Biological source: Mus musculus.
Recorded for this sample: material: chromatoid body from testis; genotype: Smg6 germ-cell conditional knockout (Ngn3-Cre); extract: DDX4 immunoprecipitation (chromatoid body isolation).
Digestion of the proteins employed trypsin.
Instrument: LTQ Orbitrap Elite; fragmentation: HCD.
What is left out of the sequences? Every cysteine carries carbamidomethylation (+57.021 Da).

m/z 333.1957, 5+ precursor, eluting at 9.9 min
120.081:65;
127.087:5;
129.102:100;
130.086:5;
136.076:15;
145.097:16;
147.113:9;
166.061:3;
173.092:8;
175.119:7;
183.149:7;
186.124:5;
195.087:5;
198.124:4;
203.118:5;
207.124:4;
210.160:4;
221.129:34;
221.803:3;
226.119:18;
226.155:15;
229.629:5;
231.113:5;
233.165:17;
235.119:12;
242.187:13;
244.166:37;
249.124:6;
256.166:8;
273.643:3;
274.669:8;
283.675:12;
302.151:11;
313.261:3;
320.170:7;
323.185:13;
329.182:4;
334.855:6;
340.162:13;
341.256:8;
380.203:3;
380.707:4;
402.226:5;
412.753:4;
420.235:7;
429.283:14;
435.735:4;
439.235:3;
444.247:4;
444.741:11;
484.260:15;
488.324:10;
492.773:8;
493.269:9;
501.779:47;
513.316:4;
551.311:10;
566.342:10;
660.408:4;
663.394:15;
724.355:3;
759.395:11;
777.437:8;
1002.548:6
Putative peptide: ATFIKVPQNPHGKPK [0.99]
Mods: none; Calculated mass: 1660.9413 Da; Error: +0.5 ppm; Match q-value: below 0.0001; Protein: Nucleolin (Ncl, P09405); Residues: 510-524; Taxon: Mus musculus; Observed mass: 1660.942 Da
Peaks accounted for: y1 at 147.113 | y2 at 244.166 | y4 at 429.283 | y5 at 566.342 | y5^2 at 283.675 | y6 at 663.394 | y6^3 at 221.803 | y7 at 777.437 | y9 at 1002.548 | y9^2 at 501.779 | y9^3 at 334.855 | y10^2 at 551.311 | b2 at 173.092 | b6 at 660.408 | y1-H2O at 129.102 | y1-NH3 at 130.086 | y2-H2O at 226.155 | y7-NH3^2 at 380.707 | y8-NH3^2 at 444.741 | y9-NH3^2 at 493.269 | b3-H2O at 302.151 | a2 at 145.097 | internal GK at 186.124 | internal HG at 195.087 | internal PQ-CO at 198.124 | internal PH-CO at 207.124 | internal TF-CO at 221.129 | internal PQ at 226.119 | internal TF-H2O at 231.113 | internal PH at 235.119 | internal IK at 242.187 | internal TF at 249.124 | internal HGK at 323.185 | internal PQN at 340.162 | internal IKV at 341.256 | internal PHGK at 420.235 | internal FIKV at 488.324 | F immonium at 120.081